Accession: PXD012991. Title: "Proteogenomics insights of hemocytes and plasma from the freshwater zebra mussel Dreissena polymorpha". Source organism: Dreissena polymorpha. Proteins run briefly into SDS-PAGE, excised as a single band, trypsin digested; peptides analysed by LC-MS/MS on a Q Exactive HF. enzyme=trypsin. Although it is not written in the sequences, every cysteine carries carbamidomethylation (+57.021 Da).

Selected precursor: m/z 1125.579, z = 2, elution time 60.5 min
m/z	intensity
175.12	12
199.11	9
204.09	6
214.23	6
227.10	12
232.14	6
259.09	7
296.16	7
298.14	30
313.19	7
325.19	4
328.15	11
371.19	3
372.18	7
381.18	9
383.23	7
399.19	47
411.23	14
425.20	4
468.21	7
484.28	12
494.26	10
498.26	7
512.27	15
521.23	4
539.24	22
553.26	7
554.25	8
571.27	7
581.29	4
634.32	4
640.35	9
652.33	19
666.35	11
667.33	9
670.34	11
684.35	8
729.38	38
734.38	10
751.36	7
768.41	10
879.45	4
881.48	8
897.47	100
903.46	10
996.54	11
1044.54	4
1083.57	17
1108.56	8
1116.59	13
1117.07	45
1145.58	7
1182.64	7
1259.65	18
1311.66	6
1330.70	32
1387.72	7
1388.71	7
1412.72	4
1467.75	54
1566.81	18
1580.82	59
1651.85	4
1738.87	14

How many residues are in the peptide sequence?
Peptide length = 22 residues.

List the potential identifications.
  TPEAISAPATEVSVPAPVQEEK: 99%

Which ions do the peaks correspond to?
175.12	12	n/a
199.11	9	b2
204.09	6	n/a
214.23	6	n/a
227.10	12	PE internal
232.14	6	n/a
259.09	7	EE internal
296.16	7	n/a
298.14	30	PEA internal
313.19	7	n/a
325.19	4	PVQ internal
328.15	11	b3
371.19	3	a4
372.18	7	n/a
381.18	9	b4-H2O
383.23	7	VSVP internal
399.19	47	b4
411.23	14	PEAI internal
425.20	4	n/a
468.21	7	n/a
484.28	12	a5
494.26	10	b5-H2O
498.26	7	PEAIS internal
512.27	15	b5
521.23	4	n/a
539.24	22	n/a
553.26	7	n/a
554.25	8	n/a
571.27	7	n/a
581.29	4	b6-H2O
634.32	4	n/a
640.35	9	n/a
652.33	19	b7-H2O
666.35	11	n/a
667.33	9	n/a
670.34	11	b7
684.35	8	n/a
729.38	38	y6
734.38	10	n/a
751.36	7	n/a
768.41	10	n/a
879.45	4	y8-H2O
881.48	8	n/a
897.47	100	y8
903.46	10	n/a
996.54	11	y9
1044.54	4	n/a
1083.57	17	y10
1108.56	8	n/a
1116.59	13	n/a
1117.07	45	parent-NH3^2
1145.58	7	n/a
1182.64	7	y11
1259.65	18	n/a
1311.66	6	y12
1330.70	32	n/a
1387.72	7	n/a
1388.71	7	n/a
1412.72	4	y13
1467.75	54	n/a
1566.81	18	n/a
1580.82	59	y15
1651.85	4	y16
1738.87	14	y17

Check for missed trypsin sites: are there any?
No missed cleavages.